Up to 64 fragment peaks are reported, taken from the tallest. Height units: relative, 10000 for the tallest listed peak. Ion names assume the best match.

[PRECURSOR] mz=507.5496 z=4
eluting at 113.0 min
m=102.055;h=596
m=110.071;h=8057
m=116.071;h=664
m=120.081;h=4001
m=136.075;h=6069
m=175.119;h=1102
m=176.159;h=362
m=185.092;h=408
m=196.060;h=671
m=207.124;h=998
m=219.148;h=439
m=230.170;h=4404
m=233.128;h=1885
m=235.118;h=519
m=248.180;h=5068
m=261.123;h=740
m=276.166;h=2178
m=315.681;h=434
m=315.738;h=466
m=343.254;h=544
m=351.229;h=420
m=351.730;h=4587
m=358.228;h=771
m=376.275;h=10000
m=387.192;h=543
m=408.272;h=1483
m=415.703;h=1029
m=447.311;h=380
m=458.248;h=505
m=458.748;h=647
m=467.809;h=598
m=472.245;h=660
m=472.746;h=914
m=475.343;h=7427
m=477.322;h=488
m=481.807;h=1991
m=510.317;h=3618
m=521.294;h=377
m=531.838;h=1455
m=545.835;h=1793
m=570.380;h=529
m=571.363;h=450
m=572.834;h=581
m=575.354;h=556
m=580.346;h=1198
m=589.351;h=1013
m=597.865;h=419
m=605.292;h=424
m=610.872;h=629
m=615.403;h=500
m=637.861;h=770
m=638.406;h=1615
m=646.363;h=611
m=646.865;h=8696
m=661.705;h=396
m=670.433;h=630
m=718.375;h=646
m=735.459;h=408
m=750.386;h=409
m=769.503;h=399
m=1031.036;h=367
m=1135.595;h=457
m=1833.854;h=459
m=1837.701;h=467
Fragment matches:
  376.275 y1 +K[+229.1629]
  475.343 y2 +V
  638.406 y3 +Y
  735.459 y4 +P
  351.730 b2 2+ +[+229.1629]-K[+229.1629]D
  408.272 b3 2+ +I
  481.807 b4 2+ +F
  510.317 b5 2+ +G
  545.835 b6 2+ +A
  589.351 b7 2+ +S
  646.865 b8 2+ +D
  580.346 b7-H2O 2+
  637.861 b8-H2O 2+
  233.128 int PY-CO
  261.123 int PY
  120.081 imm. F
  136.075 imm. Y
  230.170 intact tag
Rank 1: [+229.1629]-K[+229.1629]DIFGASDPYVK[+229.1629] (almost certain, 99%)
Mods: a TMT 6/10/11-plex tag on the N-terminus, a TMT 6/10/11-plex tag on K1 and a TMT 6/10/11-plex tag on K12
Precursor mass error: -0.7 ppm

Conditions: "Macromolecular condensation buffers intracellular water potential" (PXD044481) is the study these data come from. The sample was taken from Mus musculus. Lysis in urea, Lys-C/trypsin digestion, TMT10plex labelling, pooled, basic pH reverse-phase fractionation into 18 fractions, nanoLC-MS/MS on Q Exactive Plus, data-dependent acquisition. Experimental condition: material: primary lung fibroblasts; tmt channels: control, hypoosmotic, hyperosmotic, low temperature, high temperature (duplicates) mixed in one run. The enzyme used for digestion was trypsin. Fragmentation by HCD.